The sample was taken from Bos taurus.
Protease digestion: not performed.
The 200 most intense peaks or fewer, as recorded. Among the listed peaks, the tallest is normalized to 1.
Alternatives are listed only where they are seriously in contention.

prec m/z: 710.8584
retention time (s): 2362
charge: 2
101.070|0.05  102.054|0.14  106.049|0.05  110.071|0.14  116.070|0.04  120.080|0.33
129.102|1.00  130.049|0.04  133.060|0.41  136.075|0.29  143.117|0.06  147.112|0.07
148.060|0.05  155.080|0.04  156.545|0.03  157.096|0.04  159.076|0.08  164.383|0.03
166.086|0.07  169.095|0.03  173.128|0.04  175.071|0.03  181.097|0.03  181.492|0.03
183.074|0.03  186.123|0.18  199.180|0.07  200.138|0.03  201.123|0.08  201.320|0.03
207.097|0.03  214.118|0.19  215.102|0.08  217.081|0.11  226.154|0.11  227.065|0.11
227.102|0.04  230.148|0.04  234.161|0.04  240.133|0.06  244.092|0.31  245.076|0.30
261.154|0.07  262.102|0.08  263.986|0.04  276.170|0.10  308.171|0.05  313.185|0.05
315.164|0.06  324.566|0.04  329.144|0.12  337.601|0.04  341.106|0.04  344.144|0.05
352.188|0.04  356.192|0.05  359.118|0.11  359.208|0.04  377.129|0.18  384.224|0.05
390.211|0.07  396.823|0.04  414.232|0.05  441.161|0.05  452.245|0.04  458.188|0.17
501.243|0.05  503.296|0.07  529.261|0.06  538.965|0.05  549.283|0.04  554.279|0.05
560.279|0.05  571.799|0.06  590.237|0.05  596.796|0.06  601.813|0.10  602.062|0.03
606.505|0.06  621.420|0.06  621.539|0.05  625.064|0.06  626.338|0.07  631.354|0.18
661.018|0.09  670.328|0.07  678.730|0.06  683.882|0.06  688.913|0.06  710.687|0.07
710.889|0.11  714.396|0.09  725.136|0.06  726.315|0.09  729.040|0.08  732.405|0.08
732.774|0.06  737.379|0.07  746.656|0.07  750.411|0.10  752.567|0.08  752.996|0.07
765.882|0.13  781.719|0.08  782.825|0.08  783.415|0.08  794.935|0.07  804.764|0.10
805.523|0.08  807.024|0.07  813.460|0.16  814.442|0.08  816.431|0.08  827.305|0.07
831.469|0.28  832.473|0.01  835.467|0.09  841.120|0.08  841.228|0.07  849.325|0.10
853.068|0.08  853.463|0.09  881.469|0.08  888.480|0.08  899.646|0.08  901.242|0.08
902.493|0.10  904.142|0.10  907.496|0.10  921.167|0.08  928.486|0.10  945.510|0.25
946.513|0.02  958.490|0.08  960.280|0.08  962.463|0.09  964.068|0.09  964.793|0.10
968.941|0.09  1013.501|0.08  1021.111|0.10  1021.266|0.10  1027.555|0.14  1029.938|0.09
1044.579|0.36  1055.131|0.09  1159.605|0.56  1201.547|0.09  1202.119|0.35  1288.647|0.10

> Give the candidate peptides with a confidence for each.
1. FKNLQTVNVDEN (0.98)

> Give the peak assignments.
101.070,Q immonium
102.054,E immonium
120.080,F immonium
133.060,y1
244.092,y2-H2O
245.076,y2-NH3
262.102,y2
276.170,b2
313.185,internal VNV
315.164,internal TVN
329.144,internal NVD
344.144,internal VDE
356.192,internal NLQ
359.118,y3-H2O
377.129,y3
390.211,b3
414.232,internal TVNV
458.188,y4-H2O
503.296,b4
571.799,b10-NH3++
590.237,y5
631.354,b5
714.396,b6-H2O
732.405,b6
813.460,b7-H2O
814.442,b7-NH3
831.469,b7
832.473,b7 13C
928.486,b8-NH3
945.510,b8
946.513,b8 13C
1027.555,b9-NH3
1044.579,b9
1159.605,b10
1288.647,b11